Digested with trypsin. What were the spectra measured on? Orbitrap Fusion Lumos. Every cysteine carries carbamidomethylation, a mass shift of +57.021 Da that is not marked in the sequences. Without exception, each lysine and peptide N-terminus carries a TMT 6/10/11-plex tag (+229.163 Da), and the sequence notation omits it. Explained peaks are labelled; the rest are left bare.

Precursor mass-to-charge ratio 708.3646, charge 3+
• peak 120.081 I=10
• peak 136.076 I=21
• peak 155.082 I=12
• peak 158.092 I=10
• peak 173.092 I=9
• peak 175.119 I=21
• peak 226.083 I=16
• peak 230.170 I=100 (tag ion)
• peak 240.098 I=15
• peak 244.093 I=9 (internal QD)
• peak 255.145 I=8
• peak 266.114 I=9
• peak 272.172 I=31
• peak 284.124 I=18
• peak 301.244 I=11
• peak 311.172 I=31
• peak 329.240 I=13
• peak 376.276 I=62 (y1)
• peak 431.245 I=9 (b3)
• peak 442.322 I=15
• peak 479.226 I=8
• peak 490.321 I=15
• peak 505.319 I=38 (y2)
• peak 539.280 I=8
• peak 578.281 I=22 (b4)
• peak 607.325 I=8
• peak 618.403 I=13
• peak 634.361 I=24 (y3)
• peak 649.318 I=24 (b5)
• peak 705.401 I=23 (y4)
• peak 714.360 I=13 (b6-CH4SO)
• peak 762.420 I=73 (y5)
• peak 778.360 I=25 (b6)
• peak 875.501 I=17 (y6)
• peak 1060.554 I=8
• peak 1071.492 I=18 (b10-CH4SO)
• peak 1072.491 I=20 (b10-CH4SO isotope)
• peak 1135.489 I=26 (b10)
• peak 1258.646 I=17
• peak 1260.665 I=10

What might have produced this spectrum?
GSGM(+15.99)AEQDGGLIGAEEK
ID confidence: almost certain
Close rivals: -

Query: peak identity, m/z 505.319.
That peak, m/z 505.319, is y2: the last 2 residues (EK), charge 1+.

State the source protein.
Amyloid beta precursor like protein 2 (Aplp2, Q06335), residues 569 to 585 (shared; other genes: 1).